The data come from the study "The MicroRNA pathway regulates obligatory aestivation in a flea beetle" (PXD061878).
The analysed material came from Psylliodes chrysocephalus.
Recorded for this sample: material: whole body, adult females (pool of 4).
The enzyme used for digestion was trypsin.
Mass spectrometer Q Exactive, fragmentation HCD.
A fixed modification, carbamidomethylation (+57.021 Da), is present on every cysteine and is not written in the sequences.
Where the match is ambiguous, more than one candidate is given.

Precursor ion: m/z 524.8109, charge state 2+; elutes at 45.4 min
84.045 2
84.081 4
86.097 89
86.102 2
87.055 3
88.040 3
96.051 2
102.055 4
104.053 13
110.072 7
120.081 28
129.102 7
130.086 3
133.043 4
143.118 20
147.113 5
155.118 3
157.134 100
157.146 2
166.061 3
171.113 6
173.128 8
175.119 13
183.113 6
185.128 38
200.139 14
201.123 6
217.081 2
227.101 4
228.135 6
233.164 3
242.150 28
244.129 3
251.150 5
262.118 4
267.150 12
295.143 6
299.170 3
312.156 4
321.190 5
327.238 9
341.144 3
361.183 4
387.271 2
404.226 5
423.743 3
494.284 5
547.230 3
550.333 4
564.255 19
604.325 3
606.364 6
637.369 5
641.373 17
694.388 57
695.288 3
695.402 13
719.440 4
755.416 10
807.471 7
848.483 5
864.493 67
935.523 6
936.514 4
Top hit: AIGIGSYLVR
Conf.: 99%
Modified residues: none; Formula: C48H81N13O13; Intensity explained: 60%; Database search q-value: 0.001; Order not fixed by the main ion series: A1-I2, L8-V9
Fragment assignments:
86.10,Imm-L/I
143.12,internal-IG-28
157.13,a2
171.11,internal-IG
175.12,y1
185.13,b2
228.14,internal-GIG
242.15,b3
387.27,y3
423.74,y8-18(2+)
550.33,y4
637.37,y5
694.39,y6
807.47,y7
864.49,y8